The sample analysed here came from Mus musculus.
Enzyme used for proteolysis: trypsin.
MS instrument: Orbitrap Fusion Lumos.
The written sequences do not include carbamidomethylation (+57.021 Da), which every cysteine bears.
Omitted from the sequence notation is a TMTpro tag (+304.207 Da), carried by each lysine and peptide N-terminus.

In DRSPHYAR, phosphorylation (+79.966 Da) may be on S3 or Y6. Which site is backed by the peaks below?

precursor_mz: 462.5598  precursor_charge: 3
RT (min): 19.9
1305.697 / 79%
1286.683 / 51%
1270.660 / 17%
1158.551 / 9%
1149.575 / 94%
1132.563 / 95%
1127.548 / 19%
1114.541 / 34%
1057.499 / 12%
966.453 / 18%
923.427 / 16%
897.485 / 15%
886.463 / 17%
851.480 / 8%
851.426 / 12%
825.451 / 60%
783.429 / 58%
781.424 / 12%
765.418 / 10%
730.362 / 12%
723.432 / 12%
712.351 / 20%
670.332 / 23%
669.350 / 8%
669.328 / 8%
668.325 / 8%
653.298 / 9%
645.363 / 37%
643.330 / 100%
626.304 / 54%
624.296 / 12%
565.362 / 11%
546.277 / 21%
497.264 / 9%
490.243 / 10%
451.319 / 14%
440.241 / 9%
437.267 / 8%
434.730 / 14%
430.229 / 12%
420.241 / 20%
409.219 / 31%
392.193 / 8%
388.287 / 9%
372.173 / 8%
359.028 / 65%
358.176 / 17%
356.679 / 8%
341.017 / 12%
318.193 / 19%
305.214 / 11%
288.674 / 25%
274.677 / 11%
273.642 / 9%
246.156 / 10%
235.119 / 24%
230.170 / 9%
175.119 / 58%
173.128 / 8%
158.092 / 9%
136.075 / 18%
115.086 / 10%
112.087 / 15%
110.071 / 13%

The observation of y3 at 409.219, y4 at 546.277 and y5 at 643.330 is consistent with S3 and inconsistent with Y6. The answer is S3, corresponding to DRS[Phospho]PHYAR.

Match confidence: 0.99
Assigned peaks:
* 175.119 = y1 +R
* 246.156 = y2 +A
* 409.219 = y3 +Y
* 546.277 = y4 +H
* 273.642 = y4++
* 643.330 = y5 +P
* 420.241 = b1 +D
* 288.674 = b2++ +R
* 372.173 = b3++ +S[Phospho]
* 158.092 = y1-NH3
* 392.193 = y3-NH3
* 626.304 = y5-NH3
* 712.351 = y6-H3PO4
* 356.679 = y6-H3PO4++
* 434.730 = y7-H3PO4++
* 645.363 = b3-H3PO4
* 440.241 = b5-H3PO4++
* 110.071 = immonium H
* 112.087 = immonium R-NH3
* 136.075 = immonium Y
* 305.214 = whole tag